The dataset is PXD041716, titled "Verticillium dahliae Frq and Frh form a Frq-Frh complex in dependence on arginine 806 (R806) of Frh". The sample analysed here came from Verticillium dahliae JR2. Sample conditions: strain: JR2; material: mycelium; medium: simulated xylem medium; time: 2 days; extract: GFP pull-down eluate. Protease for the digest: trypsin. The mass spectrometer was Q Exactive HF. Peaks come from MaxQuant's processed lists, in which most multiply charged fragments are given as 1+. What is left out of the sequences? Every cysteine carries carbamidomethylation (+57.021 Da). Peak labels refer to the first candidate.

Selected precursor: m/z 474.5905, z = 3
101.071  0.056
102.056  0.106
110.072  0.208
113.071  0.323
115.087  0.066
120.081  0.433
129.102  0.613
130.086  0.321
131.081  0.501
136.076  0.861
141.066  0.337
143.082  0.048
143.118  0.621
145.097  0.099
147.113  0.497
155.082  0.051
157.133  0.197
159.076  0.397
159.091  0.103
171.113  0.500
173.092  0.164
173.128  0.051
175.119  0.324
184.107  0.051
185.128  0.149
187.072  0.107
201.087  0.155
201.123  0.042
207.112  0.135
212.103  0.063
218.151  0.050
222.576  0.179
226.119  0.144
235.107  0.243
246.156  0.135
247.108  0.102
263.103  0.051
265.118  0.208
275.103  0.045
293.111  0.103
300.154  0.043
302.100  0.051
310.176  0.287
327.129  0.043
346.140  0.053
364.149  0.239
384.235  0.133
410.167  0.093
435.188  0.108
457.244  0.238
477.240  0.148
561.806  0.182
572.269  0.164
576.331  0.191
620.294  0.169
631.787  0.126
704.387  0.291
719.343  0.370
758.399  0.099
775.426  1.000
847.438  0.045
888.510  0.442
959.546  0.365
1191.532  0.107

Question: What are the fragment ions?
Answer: 175.12 = y1 | 576.33 = y4 | 704.39 = y5 | 775.43 = y6 | 888.51 = y7 | 959.55 = y8 | 561.81 = y9²⁺ | 171.11 = b2 | 300.15 = b3 | 758.40 = y6-NH3 | 143.12 = a2 | 346.14 = int. AEY-H2O | 364.15 = int. AEY | 435.19 = int. AEYA | 101.07 = Q immonium | 102.06 = E immonium | 136.08 = Y immonium

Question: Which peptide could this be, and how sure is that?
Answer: VAEYAIAQCLKR - confident

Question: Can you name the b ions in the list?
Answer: b2 and b3.

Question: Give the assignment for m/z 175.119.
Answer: m/z 175.119 is due to y1, that is, the last residue (R), charge 1+.

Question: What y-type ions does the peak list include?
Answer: y1, y4, y5, y6, y7, y8 and y9.

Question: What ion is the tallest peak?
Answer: Ion y6 is the peak at m/z 775.426: the last 6 residues (AQCLKR), charge 1+.